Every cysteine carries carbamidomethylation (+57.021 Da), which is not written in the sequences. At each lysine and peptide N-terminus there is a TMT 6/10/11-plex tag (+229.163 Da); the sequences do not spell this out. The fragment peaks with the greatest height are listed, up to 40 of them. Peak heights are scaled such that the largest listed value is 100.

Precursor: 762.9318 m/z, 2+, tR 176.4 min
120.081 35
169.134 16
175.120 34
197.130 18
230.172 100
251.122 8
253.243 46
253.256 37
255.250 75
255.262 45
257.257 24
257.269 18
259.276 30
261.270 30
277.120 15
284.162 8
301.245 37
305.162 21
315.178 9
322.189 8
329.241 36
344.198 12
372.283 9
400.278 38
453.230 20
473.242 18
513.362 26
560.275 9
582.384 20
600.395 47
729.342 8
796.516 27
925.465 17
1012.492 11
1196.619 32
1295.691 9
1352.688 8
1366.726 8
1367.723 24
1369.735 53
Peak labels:
y1	175.120
y2	322.189
y3	453.230
y5	729.342
y7	925.465
y8	1012.492
y10	1196.619
b1	329.241
b2	400.278
b3	513.362
b4	600.395
b6	796.516
y2-NH3	305.162
b4-H2O	582.384
a1	301.245
a2	372.283
PV-CO internal	169.134
PV internal	197.130
FE internal	277.120
SPV internal	284.162
PVF internal	344.198
PVFE internal	473.242
Imm-F	120.081
intact tag	230.172
Hits:
1) VALSPVFEMFR [firm, 99%]
Mods: only the fixed ones
Share of listed intensity explained: 59%
Bond coverage: 8 of 10
Source protein: Vitelline envelope sperm lysin receptor C-terminal domain-containing protein (MGAL_10B057435, A0A8B6HQ57)
Residues: 139-149
Protein's organism: Mytilus galloprovincialis
Observed mass: 1523.849 Da
Order not shown by the fragments: P5-V6, F7-E8

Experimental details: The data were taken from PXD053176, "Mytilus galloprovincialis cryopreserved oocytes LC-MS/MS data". The sample was sourced from Mytilus galloprovincialis. The sample: material: oocytes; multiplexed conditions: seawater control, DMSO 1.5 M, ethylene glycol 1.5 M, each cryoprotectant with flash freezing or monitored slow freezing; fraction: 8. Digestion of the proteins employed trypsin. Instrument used: LTQ Orbitrap Elite.